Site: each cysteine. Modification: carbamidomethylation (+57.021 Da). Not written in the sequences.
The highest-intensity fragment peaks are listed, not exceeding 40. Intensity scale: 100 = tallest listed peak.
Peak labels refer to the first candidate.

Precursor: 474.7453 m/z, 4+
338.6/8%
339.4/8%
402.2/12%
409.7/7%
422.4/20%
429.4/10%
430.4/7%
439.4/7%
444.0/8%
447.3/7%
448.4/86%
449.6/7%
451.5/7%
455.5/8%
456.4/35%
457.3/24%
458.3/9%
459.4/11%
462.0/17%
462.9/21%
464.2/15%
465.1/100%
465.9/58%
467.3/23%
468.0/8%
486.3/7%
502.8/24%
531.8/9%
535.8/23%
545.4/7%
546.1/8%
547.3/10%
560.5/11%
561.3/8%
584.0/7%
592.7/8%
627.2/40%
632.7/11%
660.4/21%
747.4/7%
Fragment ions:
547.3	y5+
747.4	y7+
447.3	b4+
560.5	b5+
Top hit: IMDSIRASM[Oxidation]KAEAESLK (prob. 0.50); or IM[Oxidation]DSIRASMKAEAESLK (prob. 0.40)
The peaks do not settle the modification site.
Measured neutral mass: 1894.952 Da

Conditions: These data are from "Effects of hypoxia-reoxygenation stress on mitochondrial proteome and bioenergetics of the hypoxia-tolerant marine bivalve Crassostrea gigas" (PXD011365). The analysed material came from Magallana gigas. Recorded for this sample: material: gill mitochondria; extract: phosphoprotein-enriched mitochondrial proteins. Digestion enzyme: trypsin. Fragment m/z values are accurate only to about 0.5.